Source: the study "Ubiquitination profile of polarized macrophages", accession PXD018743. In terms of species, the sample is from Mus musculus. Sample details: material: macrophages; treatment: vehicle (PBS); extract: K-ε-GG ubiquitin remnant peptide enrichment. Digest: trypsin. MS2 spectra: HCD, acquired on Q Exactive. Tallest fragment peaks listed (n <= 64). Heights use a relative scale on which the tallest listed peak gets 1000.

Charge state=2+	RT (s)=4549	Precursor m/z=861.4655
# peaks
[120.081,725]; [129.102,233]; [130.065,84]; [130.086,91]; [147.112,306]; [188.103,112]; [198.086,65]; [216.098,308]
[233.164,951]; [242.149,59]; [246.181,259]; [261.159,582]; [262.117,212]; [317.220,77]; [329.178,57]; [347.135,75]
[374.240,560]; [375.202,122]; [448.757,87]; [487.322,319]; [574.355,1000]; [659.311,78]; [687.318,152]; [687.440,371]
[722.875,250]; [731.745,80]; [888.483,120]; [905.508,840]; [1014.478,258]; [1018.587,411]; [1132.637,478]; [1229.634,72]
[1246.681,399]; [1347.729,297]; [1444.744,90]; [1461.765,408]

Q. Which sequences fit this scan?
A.
#1 IFNTNNLW(diox)ISLGAVK, strong, 90%

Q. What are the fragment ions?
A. y6 (574.355), a2 (233.164), y8 (905.508), imm. F (120.081), b2 (261.159), y4 (374.240), y10 (1132.637), y9 (1018.587), y13 (1461.765), y11 (1246.681), y7 (687.440), y5 (487.322), int. NT (216.098), y1 (147.112), y12 (1347.729), y2 (246.181), y13-NH3 2+ (722.875), y1-H2O (129.102), int. FN (262.117), b6-NH3 (687.318), b3 (375.202), y8-NH3 (888.483), int. NT-CO (188.103), y1-NH3 (130.086), y13-NH3 (1444.744), y3 (317.220), int. NT-H2O (198.086), int. LGA (242.149)

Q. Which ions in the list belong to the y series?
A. y1, y2, y3, y4, y5, y6, y7, y8, y9, y10, y11, y12 and y13.

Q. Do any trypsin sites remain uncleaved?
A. The peptide contains none.

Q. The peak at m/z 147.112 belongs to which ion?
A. m/z 147.112 is due to y1, that is, the last residue (K), charge 1+.

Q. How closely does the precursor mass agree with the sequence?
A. Expected m/z 861.4647; deviation +0.9 ppm.